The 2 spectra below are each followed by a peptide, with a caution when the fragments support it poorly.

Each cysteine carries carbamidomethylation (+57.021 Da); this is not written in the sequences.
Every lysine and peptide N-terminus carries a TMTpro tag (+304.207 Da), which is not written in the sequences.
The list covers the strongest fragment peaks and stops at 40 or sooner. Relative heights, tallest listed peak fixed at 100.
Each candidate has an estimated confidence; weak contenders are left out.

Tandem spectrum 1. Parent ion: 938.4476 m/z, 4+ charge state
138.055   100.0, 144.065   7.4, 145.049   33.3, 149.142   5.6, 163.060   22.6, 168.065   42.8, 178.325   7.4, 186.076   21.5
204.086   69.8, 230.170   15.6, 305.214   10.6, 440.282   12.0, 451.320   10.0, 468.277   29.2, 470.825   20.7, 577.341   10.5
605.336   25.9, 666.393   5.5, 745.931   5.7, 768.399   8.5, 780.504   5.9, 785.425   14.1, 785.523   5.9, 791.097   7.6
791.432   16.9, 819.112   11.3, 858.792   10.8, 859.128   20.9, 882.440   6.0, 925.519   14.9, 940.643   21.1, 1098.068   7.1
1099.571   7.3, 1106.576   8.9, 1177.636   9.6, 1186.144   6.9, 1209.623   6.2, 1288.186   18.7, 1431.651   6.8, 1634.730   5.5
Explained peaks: 138.055 HexNAc fragment, 144.065 HexNAc fragment, 168.065 HexNAc-2H2O, 186.076 HexNAc-H2O, 204.086 HexNAc, 305.214 whole tag, 440.282 a1, 451.320 y1, 468.277 b1, 470.825 y3++, 577.341 a2, 605.336 b2, 666.393 y6++, 768.399 b3, 791.097 Y0+++, 791.432 Y0+++ 13C, 858.792 Y1+++, 859.128 Y1+++ 13C, 882.440 b4, 940.643 y3, 1186.144 Y0++, 1431.651 b9
Proposed peptide: YHYN[Glycan:HexNAc2Hex6]GTFEDGKK at M+1
Probability correct: 0.90

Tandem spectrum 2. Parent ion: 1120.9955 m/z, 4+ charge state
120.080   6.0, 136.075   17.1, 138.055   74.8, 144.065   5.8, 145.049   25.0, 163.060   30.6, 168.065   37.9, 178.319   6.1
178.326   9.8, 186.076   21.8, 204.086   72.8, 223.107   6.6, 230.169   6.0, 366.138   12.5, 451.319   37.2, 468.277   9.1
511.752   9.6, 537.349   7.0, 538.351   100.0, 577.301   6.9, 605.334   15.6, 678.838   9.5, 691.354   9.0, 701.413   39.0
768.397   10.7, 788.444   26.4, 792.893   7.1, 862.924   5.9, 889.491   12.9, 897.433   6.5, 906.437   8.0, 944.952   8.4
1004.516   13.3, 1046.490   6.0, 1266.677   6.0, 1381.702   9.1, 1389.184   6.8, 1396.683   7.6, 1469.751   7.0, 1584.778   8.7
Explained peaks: no ion series assigned
Proposed peptide: none found

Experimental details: The sample was sourced from Homo sapiens. The protease here was trypsin. Spectra were acquired by HCD fragmentation; the instrument was Orbitrap Fusion Lumos.